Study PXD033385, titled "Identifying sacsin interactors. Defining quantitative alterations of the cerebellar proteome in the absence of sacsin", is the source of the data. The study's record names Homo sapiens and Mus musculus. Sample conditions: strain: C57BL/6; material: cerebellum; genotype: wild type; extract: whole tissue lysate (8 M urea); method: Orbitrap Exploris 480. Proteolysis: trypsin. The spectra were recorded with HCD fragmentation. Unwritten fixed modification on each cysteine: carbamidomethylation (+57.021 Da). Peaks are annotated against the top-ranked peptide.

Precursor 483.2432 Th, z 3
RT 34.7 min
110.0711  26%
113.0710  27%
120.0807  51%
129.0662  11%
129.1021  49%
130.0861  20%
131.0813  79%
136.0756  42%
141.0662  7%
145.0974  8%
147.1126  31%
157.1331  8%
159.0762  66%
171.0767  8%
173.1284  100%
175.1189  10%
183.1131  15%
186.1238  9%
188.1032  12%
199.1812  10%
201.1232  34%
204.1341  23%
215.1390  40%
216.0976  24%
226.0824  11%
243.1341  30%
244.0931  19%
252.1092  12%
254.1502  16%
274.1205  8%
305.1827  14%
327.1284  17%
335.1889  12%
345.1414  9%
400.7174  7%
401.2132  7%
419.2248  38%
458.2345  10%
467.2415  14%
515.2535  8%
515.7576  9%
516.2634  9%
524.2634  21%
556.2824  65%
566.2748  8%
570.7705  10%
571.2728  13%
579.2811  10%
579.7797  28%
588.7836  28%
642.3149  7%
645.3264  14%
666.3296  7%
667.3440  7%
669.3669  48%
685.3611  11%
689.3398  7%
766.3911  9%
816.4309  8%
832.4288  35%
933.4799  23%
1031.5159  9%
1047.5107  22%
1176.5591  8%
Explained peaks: none
Leading candidate: no reliable match
Measured neutral mass: 1446.708 Da